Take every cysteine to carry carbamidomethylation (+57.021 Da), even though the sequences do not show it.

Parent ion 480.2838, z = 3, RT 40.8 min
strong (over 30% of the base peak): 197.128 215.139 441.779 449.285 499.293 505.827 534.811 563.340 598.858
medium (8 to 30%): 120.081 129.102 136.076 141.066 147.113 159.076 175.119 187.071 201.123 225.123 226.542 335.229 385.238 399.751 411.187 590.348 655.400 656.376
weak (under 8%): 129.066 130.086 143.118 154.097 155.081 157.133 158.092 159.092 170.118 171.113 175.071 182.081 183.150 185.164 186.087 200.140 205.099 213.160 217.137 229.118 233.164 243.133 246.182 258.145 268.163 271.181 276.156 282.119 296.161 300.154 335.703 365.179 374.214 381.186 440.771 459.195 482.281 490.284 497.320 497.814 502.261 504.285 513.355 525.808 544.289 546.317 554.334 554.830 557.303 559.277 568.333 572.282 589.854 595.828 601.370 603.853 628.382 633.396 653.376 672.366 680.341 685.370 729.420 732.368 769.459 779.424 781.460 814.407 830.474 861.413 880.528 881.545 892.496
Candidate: ELADIVERPIRK, 0.99
Error: -0.5 ppm
Intensity explained: 52%
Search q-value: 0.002
Source protein: Integral membrane protein (Ferpe_0395, H9UAJ2)
Species: Fervidobacterium pennivorans
Peaks accounted for: [(129.102, "y1-H2O"), (130.086, "y1-NH3"), (147.113, "y1"), (159.076, "int AD-CO"), (185.164, "int IV-CO"), (187.071, "int AD"), (200.140, "y3-NH3²⁺"), (201.123, "int DI-CO"), (213.160, "int IV"), (215.139, "a2"), (225.123, "b2-H2O"), (229.118, "int DI"), (243.133, "b2"), (296.161, "b3-H2O"), (300.154, "int LAD"), (335.229, "y5²⁺"), (399.751, "y6²⁺"), (411.187, "b4-H2O"), (440.771, "y7-NH3²⁺"), (449.285, "y7²⁺"), (505.827, "y8²⁺"), (513.355, "y4"), (554.334, "y9-H2O²⁺"), (554.830, "y9-NH3²⁺"), (563.340, "y9²⁺"), (589.854, "y10-H2O²⁺"), (590.348, "y10-NH3²⁺"), (598.858, "y10²⁺"), (655.400, "y11²⁺"), (781.460, "y6-NH3"), (880.528, "y7-NH3")]
Looks chimeric with: RGETIVIIGPSGGGK/3 at m/z 480.94, with y6 502.261, b5 557.303, b6 656.376, y8 672.366, b7 769.459

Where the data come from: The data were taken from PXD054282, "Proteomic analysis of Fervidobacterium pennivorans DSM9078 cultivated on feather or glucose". The sample was prepared from Fervidobacterium pennivorans DSM 9078. The digest was prepared with trypsin. MS used: Orbitrap Exploris 480.